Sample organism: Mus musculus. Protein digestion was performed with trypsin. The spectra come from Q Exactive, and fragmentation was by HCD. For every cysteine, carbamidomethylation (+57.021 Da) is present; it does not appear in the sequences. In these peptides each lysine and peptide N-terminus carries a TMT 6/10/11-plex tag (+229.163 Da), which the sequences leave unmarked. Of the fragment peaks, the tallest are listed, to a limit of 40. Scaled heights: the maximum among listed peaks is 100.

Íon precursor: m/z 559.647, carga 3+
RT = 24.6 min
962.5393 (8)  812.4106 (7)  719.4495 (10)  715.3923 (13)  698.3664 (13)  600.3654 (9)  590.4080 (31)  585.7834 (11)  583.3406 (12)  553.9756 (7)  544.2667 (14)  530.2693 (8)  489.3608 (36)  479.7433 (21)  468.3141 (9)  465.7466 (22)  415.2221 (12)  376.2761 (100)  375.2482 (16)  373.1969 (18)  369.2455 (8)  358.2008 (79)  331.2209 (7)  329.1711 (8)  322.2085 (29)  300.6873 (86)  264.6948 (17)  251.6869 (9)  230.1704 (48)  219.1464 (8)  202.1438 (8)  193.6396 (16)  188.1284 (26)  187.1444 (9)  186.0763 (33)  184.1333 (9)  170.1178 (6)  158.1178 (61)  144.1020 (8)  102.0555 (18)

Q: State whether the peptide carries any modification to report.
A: No, none to report.

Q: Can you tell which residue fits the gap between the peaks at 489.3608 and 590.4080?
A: The residue matching the gap of 101.0472 is threonine (T), residue mass 101.0477.

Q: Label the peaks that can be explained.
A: 376.2761 y1+, 489.3608 y2+, 590.4080 y3+, 719.4495 y4+, 962.5393 y6+, 193.6396 b1++, 600.3654 b3+, 300.6873 b3++, 715.3923 b4+, 358.2008 b4++, 415.2221 b5++, 479.7433 b6++, 544.2667 b7++, 468.3141 b2-NH3+, 583.3406 b3-NH3+, 698.3664 b4-NH3+, 812.4106 b5-NH3+, 585.7834 b8-H2O++, 553.9756 parent-NH3+++, 102.0555 E immonium, 230.1704 cleaved tag

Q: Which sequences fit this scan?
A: RVDDNEETIK
Est. probability: 99%

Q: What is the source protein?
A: Adenylate kinase isoenzyme 1 (Ak1, Q9R0Y5), residues 138 to 147.

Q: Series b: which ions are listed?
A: b1, b3, b4, b5, b6 and b7.

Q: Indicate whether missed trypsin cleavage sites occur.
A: 1, after R1.

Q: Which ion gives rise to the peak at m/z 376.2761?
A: m/z 376.2761 is labelled y1+, which refers to the last residue (K), charge 1+.